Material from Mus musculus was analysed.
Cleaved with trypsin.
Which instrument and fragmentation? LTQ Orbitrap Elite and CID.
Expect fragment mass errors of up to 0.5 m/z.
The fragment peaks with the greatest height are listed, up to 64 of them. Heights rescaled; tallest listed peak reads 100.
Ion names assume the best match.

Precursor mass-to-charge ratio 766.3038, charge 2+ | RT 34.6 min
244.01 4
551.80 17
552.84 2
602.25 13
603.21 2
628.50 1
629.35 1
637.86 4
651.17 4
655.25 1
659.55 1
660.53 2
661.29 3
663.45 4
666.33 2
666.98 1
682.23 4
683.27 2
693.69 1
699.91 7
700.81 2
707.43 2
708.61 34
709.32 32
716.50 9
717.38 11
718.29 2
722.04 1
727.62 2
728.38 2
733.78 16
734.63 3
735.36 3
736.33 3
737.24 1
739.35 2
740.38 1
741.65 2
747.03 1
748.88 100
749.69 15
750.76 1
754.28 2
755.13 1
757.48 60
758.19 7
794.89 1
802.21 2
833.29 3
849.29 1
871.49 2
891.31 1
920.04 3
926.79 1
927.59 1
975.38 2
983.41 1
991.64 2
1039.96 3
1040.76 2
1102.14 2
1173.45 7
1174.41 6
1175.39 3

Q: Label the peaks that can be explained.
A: 757.48 (precursor-H2O++), 551.80 (y8++), 602.25 (y9++), 717.38 (precursor-H3PO4++), 637.86 (y10++), 682.23 (y5+), 244.01 (y2+), 833.29 (b7-NH3+), 666.33 (b6-NH3+)

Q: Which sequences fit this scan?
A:
- QEATPRS[Phospho]PC[Carbamidomethyl]T[Phospho]PK, probability 98%

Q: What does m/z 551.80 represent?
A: The ion y8++ accounts for m/z 551.80: the last 8 residues (PRSPCTPK), charge 2+.

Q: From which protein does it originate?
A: Microtubule-associated protein 1A (Map1a, Q9QYR6), residues 1153 to 1164.

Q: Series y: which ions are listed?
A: y2, y5, y8, y9 and y10.